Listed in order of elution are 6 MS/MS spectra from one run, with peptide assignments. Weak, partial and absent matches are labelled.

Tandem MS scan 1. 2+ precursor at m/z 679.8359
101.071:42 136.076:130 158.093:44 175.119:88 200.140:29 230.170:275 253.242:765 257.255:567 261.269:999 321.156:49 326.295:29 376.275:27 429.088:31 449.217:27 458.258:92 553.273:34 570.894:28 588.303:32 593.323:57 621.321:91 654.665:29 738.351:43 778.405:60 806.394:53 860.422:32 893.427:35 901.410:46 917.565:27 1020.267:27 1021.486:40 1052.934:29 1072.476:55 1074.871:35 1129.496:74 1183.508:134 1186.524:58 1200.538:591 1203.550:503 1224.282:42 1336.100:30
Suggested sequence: [+229.1629]-GGNYGQSQYR (confidence 0.99)
Peak annotations:
101.071 42 imm(Q)
136.076 130 imm(Y)
158.093 44 y1-NH3+
175.119 88 y1+
200.140 29 ?
230.170 275 cleaved tag
253.242 765 ?
257.255 567 ?
261.269 999 ?
321.156 49 y2-NH3+
326.295 29 ?
376.275 27 ?
429.088 31 ?
449.217 27 y3-NH3+
458.258 92 b3+
553.273 34 y4+
570.894 28 ?
588.303 32 ?
593.323 57 a4+
621.321 91 b4+
654.665 29 ?
738.351 43 y6+
778.405 60 a6+
806.394 53 b6+
860.422 32 ?
893.427 35 b7+
901.410 46 y7+
917.565 27 ?
1020.267 27 ?
1021.486 40 b8+
1052.934 29 ?
1072.476 55 y9+
1074.871 35 ?
1129.496 74 ?
1183.508 134 ?
1186.524 58 ?
1200.538 591 ?
1203.550 503 ?
1224.282 42 ?
1336.100 30 ?

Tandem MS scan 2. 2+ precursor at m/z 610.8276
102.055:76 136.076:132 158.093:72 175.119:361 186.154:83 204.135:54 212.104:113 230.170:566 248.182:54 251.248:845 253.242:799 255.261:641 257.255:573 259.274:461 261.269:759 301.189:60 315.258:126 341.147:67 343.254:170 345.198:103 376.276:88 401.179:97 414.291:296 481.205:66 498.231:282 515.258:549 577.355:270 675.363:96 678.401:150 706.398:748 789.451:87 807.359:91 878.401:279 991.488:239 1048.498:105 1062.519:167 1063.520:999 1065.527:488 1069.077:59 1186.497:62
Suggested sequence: [+229.1629]-LAYEPNER (confidence 0.98)
Peak annotations:
102.055 76 imm(E)
136.076 132 imm(Y)
158.093 72 y1-NH3+
175.119 361 y1+
186.154 83 ?
204.135 54 ?
212.104 113 ?
230.170 566 cleaved tag
248.182 54 ?
251.248 845 ?
253.242 799 ?
255.261 641 ?
257.255 573 ?
259.274 461 ?
261.269 759 ?
301.189 60 ?
315.258 126 a1+
341.147 67 EPN internal
343.254 170 b1+
345.198 103 ?
376.276 88 ?
401.179 97 y3-NH3+
414.291 296 b2+
481.205 66 ?
498.231 282 y4-NH3+
515.258 549 y4+
577.355 270 b3+
675.363 96 ?
678.401 150 a4+
706.398 748 b4+
789.451 87 ?
807.359 91 y6+
878.401 279 y7+
991.488 239 ?
1048.498 105 ?
1062.519 167 ?
1063.520 999 ?
1065.527 488 ?
1069.077 59 ?
1186.497 62 ?

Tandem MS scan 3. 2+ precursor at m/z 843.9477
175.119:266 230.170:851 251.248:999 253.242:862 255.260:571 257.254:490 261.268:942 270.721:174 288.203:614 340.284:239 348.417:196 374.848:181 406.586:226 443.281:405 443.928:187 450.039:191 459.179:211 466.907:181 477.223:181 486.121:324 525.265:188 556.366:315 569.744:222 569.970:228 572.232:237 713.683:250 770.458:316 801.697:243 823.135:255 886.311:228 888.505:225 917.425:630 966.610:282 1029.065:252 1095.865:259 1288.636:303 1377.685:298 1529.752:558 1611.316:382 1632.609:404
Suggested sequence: [+229.1629]-VNIVDSQPSDDLR (confidence 0.90)
Peak annotations:
175.119 266 y1+
230.170 851 cleaved tag
251.248 999 ?
253.242 862 ?
255.260 571 ?
257.254 490 ?
261.268 942 ?
270.721 174 ?
288.203 614 y2+
340.284 239 ?
348.417 196 ?
374.848 181 ?
406.586 226 ?
443.281 405 b2+
443.928 187 ?
450.039 191 ?
459.179 211 ?
466.907 181 ?
477.223 181 ?
486.121 324 ?
525.265 188 ?
556.366 315 b3+
569.744 222 ?
569.970 228 ?
572.232 237 ?
713.683 250 ?
770.458 316 b5+
801.697 243 ?
823.135 255 ?
886.311 228 ?
888.505 225 ?
917.425 630 y8+
966.610 282 ?
1029.065 252 ?
1095.865 259 ?
1288.636 303 ?
1377.685 298 ?
1529.752 558 ?
1611.316 382 ?
1632.609 404 ?

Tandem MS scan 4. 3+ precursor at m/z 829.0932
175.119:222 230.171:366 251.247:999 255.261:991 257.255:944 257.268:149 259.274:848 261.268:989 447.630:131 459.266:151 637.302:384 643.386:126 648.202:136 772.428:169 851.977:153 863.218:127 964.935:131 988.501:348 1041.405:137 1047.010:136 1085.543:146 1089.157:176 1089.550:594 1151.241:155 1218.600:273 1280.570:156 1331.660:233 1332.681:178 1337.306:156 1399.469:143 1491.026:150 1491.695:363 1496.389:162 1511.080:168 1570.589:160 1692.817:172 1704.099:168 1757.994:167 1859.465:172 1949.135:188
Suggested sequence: [+229.1629]-EYDK[+229.1629]C[+57.0215]IETSEEAINIGR (confidence 0.99)
Peak annotations:
175.119 222 y1+
230.171 366 cleaved tag
251.247 999 ?
255.261 991 ?
257.255 944 ?
257.268 149 ?
259.274 848 ?
261.268 989 ?
447.630 131 ?
459.266 151 y4+
637.302 384 b3+
643.386 126 y6+
648.202 136 ?
772.428 169 y7+
851.977 153 ?
863.218 127 ?
964.935 131 ?
988.501 348 y9+
1041.405 137 ?
1047.010 136 ?
1085.543 146 ?
1089.157 176 ?
1089.550 594 y10+
1151.241 155 ?
1218.600 273 y11+
1280.570 156 ?
1331.660 233 ?
1332.681 178 ?
1337.306 156 ?
1399.469 143 ?
1491.026 150 ?
1491.695 363 y13+
1496.389 162 ?
1511.080 168 ?
1570.589 160 ?
1692.817 172 ?
1704.099 168 ?
1757.994 167 ?
1859.465 172 ?
1949.135 188 ?

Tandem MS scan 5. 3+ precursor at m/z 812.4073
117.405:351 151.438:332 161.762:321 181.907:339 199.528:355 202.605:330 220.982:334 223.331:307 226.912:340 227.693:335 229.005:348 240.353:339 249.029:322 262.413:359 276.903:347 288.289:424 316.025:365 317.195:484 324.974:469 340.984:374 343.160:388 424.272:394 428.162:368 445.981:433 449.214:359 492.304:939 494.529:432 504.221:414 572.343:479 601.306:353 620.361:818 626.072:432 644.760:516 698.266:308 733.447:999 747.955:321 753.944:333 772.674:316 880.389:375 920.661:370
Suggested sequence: [+229.1629]-YVQLPADEC[+57.0215]DTQLLQDAAR (confidence 0.60)
Peak annotations:
117.405 351 ?
151.438 332 ?
161.762 321 ?
181.907 339 ?
199.528 355 ?
202.605 330 ?
220.982 334 ?
223.331 307 ?
226.912 340 ?
227.693 335 ?
229.005 348 ?
240.353 339 ?
249.029 322 ?
262.413 359 ?
276.903 347 ?
288.289 424 ?
316.025 365 ?
317.195 484 y3+
324.974 469 ?
340.984 374 ?
343.160 388 ?
424.272 394 ?
428.162 368 ?
445.981 433 ?
449.214 359 ?
492.304 939 b2+
494.529 432 ?
504.221 414 ?
572.343 479 ?
601.306 353 ?
620.361 818 b3+
626.072 432 ?
644.760 516 ?
698.266 308 ?
733.447 999 b4+
747.955 321 ?
753.944 333 ?
772.674 316 ?
880.389 375 ?
920.661 370 ?

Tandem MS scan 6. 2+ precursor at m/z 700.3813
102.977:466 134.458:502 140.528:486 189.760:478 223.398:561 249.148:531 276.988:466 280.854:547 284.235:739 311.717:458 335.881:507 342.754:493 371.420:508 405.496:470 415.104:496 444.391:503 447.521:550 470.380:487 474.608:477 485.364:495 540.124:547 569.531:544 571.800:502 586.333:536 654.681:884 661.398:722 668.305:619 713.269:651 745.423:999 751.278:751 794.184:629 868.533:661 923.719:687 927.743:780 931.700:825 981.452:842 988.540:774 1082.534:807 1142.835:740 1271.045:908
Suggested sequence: [+42.0106]-AANLSGVLIENTR (confidence 0.60)
Peak annotations:
102.977 466 ?
134.458 502 ?
140.528 486 ?
189.760 478 ?
223.398 561 ?
249.148 531 ?
276.988 466 ?
280.854 547 ?
284.235 739 ?
311.717 458 ?
335.881 507 ?
342.754 493 ?
371.420 508 ?
405.496 470 ?
415.104 496 ?
444.391 503 ?
447.521 550 ?
470.380 487 ?
474.608 477 ?
485.364 495 ?
540.124 547 ?
569.531 544 ?
571.800 502 ?
586.333 536 ?
654.681 884 ?
661.398 722 ?
668.305 619 ?
713.269 651 ?
745.423 999 y6+
751.278 751 ?
794.184 629 ?
868.533 661 ?
923.719 687 ?
927.743 780 ?
931.700 825 ?
981.452 842 ?
988.540 774 y9+
1082.534 807 ?
1142.835 740 ?
1271.045 908 ?

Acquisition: Species: Mytilus galloprovincialis. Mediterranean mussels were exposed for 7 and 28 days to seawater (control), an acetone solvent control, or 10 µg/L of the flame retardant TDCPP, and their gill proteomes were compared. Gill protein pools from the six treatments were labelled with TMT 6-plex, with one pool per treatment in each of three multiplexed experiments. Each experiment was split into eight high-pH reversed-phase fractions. Gill proteins extracted in urea/thiourea/CHAPS, pooled (4 gills), acetone-precipitated, reduced, alkylated, trypsin-digested, TMT6plex-labelled, high-pH reversed-phase fractionated (8 fractions); nanoLC-MS/MS on an LTQ Orbitrap Elite. Sample conditions: run type: fraction series; material: gills; mixed conditions: control, solvent control (acetone) and TDCPP 10 µg/L at 7 and 28 days; extract: high pH reversed-phase peptide fraction; fraction: fraction 2. Digestion: trypsin. The instrument used was LTQ Orbitrap Elite.